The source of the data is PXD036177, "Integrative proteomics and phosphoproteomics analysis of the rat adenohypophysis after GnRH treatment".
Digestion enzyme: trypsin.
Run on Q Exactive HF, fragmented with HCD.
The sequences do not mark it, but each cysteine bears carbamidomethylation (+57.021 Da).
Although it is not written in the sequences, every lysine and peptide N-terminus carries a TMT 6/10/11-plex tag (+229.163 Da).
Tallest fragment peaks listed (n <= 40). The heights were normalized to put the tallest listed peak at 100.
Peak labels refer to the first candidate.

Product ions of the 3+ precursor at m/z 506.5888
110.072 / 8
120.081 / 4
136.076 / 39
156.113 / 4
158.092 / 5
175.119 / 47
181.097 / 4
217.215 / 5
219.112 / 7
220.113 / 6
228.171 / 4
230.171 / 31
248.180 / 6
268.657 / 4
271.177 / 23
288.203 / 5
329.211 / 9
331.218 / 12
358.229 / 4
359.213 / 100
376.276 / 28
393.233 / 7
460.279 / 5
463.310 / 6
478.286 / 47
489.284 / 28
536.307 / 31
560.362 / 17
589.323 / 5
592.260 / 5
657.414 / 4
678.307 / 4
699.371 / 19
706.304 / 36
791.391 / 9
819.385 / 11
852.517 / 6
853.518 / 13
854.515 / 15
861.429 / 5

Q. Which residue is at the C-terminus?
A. The residue is lysine (K).

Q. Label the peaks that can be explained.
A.
376.276	y1 +K
536.307	y2 +C
268.657	y2^2
699.371	y3 +Y
592.260	b3 +CSD
706.304	b5 +GG
819.385	b6 +I
678.307	a5
791.391	a6
136.076	imm(Y)
230.171	intact tag

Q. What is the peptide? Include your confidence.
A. CSDGGIYCK (0.99)